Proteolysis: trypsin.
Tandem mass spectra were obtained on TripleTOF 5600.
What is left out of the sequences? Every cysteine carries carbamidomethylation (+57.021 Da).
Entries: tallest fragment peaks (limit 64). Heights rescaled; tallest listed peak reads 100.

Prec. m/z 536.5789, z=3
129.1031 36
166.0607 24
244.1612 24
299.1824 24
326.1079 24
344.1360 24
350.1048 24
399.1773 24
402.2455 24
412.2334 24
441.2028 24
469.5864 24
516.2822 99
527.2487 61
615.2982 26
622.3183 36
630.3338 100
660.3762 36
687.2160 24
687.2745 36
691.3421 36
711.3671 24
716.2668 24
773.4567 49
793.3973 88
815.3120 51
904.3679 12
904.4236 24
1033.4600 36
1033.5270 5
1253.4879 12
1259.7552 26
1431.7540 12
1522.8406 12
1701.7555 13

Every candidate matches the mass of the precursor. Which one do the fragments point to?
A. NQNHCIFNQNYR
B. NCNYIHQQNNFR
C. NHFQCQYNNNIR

C fits best.

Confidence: secure, 99%
Matched peaks: 630.3338 is y5, 516.2822 is y4, 793.3973 is y6, 815.3120 is b6, 687.2745 is b5, 344.1360 is b5++, 399.1773 is b3, 402.2455 is y3, 904.4236 is y7-NH3